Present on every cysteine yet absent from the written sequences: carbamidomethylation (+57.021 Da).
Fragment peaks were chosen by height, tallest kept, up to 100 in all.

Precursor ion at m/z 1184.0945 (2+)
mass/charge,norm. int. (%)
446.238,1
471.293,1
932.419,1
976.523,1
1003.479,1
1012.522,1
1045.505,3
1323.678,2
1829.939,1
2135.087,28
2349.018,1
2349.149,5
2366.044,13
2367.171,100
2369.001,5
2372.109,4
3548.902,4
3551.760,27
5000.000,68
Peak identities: y4 = 446.238 | y19 = 2135.087 | b8 = 932.419 | b9 = 1045.505 | prec = 2367.171
Best hit: MTPPDLNYLPVDVEHLSPAMK (60%)
Neutral mass: 2366.174 Da

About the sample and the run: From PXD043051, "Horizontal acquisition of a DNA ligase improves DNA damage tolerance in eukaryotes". The sample derives from Adineta vaga. Conditions of this sample: material: whole animal soluble protein extract. Proteins were digested with trypsin. Spectra from timsTOF Pro.